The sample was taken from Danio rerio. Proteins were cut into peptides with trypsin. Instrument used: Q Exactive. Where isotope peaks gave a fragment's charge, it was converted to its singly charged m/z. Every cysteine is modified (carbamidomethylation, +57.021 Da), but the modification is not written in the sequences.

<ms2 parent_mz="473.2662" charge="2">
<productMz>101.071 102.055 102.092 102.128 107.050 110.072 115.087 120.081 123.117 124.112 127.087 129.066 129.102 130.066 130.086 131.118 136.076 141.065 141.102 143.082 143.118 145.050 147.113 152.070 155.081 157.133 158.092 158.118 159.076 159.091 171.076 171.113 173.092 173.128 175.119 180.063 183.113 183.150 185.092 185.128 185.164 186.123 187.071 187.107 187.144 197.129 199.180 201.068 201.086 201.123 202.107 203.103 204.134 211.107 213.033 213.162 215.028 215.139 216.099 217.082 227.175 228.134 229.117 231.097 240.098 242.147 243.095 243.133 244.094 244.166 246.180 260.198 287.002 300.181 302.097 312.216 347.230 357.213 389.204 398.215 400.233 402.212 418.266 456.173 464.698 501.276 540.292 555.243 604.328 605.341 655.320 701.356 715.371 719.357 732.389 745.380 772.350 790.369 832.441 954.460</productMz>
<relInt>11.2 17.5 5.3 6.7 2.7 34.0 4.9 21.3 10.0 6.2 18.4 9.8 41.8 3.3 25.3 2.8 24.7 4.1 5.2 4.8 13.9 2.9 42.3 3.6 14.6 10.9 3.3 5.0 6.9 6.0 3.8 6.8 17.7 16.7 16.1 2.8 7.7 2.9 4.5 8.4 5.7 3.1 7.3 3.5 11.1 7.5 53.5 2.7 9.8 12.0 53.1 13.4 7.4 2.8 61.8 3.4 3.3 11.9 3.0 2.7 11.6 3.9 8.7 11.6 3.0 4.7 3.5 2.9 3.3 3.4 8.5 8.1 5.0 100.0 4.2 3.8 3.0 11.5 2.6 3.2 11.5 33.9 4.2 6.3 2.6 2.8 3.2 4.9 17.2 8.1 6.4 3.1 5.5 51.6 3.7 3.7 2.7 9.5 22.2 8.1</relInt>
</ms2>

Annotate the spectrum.
- 102.06: Imm-E
- 129.10: y1-H2O
- 130.09: y1-NH3
- 147.11: y1
- 199.18: a2
- 201.12: y4-NH3^2
- 227.18: b2
- 246.18: y2
- 302.10: int DGE
- 347.23: y3
- 418.27: y4
- 604.33: y6
- 719.36: y7
- 832.44: y8

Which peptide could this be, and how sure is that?
1. LLDGEATVK - 0.99

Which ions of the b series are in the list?
b2.

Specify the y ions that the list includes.
y1, y2, y3, y4, y6, y7 and y8.

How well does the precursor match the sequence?
Theoretical m/z 473.2662; mass error 0.0 ppm.

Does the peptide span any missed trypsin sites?
None were missed.